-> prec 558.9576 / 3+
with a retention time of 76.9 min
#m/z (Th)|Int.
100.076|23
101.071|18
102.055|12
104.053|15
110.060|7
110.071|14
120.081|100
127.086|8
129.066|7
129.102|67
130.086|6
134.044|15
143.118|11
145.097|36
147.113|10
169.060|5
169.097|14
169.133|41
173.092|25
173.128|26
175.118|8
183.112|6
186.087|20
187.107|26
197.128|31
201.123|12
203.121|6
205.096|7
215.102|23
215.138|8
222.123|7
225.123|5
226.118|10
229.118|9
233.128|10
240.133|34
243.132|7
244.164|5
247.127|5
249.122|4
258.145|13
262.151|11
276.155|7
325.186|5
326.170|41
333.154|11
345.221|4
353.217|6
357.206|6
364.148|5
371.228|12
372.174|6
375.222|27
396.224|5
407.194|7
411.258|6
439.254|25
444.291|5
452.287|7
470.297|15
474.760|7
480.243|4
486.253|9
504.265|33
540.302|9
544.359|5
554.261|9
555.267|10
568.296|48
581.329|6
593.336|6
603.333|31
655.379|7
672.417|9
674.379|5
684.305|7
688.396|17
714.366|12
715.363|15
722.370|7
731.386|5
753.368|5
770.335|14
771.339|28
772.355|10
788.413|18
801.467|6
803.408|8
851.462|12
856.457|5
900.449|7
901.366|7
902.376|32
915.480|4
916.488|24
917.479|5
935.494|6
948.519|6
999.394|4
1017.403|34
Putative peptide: ATPVELEFGQVEKLD
Probability: 0.99
Also possible: none in contention
Monoisotopic mass: 1673.8512 Da | Mass error: -0.1 ppm | Bonds covered: 8 of 14 | Protein: Transcription termination/antitermination protein NusG (nusG, Q9KV35) | Protein's organism: Vibrio cholerae | Stretches of unproven order: A1-T2, P3-F8
Interpreted peaks: imm. Q at 101.071; imm. E at 102.055; imm. F at 120.081; y1 at 134.044; a2 at 145.097; b2 at 173.092; y2-H2O at 229.118; y2 at 247.127; int. PVE at 326.170; int. FGQ at 333.154; int. EKL-H2O at 353.217; int. EKL at 371.228; int. ELE at 372.174; y3 at 375.222; int. PVEL at 439.254; int. VEKL at 470.297; b5-H2O at 480.243; y4-H2O at 486.253; y4 at 504.265; int. PVELE at 568.296; y5 at 603.333; y6-NH3 at 714.366; int. PVELEF at 715.363; b7-H2O at 722.370; y6 at 731.386; y7 at 788.413; y8-H2O at 917.479

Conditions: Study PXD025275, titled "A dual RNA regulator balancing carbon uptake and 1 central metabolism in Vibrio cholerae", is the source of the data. The sample derives from Vibrio cholerae O1 biovar El Tor str. N16961. Recorded for this sample: material: cell lysate immunoprecipitate; genotype: wild type with SPA-tagged vcdP over-expression plasmid; treatment: anti-FLAG pull-down; medium: LB; time: mid-log phase. For digestion, trypsin was used. The measurements used Q Exactive Plus as the mass spectrometer and HCD for fragmentation.